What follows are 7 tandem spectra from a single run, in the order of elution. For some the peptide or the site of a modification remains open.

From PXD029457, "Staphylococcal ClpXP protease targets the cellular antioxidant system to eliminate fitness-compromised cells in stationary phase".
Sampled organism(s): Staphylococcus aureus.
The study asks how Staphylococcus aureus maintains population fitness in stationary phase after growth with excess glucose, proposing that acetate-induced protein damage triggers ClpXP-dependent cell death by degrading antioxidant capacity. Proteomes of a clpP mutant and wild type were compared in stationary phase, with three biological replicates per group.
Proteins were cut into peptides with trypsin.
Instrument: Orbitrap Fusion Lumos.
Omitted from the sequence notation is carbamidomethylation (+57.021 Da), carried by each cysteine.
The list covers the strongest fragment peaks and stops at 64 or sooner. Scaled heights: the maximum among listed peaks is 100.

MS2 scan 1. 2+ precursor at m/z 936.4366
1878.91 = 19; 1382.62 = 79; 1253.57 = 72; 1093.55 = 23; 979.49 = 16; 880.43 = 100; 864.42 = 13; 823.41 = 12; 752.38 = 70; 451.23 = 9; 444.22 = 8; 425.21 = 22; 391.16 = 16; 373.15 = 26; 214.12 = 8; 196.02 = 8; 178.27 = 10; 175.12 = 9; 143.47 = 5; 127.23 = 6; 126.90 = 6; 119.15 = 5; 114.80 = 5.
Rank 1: unassigned

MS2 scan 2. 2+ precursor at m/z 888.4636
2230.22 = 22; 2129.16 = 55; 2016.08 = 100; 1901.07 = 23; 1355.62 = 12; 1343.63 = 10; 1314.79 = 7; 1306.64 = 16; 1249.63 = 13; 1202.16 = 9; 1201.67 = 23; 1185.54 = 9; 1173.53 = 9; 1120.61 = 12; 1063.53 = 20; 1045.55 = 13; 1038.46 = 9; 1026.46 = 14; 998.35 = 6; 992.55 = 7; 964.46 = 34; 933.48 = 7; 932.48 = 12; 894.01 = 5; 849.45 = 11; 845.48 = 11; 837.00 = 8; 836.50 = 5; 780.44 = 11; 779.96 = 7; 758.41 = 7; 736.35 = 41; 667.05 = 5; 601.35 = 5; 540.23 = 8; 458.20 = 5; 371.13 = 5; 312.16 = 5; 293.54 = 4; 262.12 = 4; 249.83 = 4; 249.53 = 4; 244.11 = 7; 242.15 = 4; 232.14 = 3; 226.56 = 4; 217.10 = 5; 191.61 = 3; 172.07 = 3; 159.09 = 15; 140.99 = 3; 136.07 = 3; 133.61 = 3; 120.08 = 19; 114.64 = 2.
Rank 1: unknown

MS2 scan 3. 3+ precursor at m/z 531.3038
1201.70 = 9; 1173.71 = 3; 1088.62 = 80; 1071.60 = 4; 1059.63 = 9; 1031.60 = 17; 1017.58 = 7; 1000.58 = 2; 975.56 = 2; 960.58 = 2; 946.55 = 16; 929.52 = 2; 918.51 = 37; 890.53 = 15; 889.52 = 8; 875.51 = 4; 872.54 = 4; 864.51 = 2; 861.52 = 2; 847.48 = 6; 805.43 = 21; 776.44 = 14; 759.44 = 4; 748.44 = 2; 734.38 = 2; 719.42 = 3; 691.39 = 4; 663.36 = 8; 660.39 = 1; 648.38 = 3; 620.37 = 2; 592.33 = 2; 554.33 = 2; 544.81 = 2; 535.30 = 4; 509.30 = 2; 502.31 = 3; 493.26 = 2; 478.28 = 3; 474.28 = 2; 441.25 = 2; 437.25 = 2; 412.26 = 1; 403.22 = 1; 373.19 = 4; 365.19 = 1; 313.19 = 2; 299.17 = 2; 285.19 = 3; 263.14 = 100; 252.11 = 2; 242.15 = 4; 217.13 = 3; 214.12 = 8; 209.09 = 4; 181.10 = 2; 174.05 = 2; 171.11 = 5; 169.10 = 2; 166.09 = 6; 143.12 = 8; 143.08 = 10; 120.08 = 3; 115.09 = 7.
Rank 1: unassigned

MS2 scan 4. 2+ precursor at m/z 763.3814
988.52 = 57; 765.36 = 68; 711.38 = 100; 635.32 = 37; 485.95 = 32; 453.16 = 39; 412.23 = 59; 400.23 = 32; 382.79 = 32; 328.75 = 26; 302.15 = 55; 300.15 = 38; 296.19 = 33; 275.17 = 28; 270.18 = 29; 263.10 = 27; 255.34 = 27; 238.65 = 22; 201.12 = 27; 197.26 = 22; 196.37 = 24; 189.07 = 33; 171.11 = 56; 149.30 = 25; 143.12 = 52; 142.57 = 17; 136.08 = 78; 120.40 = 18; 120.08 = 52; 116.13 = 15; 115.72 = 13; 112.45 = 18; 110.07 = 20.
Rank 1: no peptide assigned

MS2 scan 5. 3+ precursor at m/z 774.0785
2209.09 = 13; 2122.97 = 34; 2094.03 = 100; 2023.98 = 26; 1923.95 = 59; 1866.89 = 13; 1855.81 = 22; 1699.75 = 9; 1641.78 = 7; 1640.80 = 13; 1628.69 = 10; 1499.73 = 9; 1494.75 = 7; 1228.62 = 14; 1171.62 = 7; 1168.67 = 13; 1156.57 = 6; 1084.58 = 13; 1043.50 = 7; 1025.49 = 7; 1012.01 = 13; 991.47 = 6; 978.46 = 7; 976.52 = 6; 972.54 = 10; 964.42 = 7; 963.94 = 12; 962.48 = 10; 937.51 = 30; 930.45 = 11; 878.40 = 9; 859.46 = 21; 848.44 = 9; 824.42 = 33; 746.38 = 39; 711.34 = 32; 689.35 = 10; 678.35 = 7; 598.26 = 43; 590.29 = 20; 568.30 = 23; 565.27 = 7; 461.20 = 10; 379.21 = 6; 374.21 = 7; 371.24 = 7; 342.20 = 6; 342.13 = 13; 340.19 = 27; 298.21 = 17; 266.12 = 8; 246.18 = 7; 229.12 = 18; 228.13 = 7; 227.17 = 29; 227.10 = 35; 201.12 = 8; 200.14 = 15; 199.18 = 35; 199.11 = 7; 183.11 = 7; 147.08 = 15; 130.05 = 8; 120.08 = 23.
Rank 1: no peptide assigned
Several fragments fit a peptide of similar m/z: IDIPELPEDAGSFLIIHQGEQ [z=3] - y1 147.08, b2 229.12, b3 342.20, y4 461.20, b5 568.30, y5 598.26, y6 711.34, y7 824.42, y8 937.51, y9 1084.58, y15 1640.80

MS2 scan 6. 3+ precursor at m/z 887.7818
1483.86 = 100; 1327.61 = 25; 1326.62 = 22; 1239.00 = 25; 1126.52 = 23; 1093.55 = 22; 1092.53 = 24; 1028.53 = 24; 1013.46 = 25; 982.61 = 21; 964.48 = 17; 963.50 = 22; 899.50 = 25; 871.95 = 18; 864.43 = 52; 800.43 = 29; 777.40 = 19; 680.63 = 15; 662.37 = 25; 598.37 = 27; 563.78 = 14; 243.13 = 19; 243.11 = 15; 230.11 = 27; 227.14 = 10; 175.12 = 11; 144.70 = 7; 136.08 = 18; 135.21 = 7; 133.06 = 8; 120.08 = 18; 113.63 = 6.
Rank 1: none found

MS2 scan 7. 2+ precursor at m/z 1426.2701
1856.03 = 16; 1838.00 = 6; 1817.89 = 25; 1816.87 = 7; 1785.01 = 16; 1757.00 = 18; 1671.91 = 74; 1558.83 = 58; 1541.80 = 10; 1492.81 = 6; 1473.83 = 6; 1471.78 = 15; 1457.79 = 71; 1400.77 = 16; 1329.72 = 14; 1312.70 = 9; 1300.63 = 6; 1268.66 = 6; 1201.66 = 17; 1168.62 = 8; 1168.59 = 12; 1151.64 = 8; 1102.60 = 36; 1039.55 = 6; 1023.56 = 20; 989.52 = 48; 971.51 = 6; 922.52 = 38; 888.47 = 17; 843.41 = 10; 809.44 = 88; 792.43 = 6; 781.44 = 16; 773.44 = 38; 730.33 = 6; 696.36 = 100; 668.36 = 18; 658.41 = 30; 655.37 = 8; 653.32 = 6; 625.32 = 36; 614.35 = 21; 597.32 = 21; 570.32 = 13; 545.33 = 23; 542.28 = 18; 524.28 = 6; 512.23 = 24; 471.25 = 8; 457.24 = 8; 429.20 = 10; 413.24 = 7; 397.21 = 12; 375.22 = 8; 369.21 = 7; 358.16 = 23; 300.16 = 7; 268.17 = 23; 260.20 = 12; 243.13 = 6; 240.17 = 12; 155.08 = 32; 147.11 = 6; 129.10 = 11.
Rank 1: not identified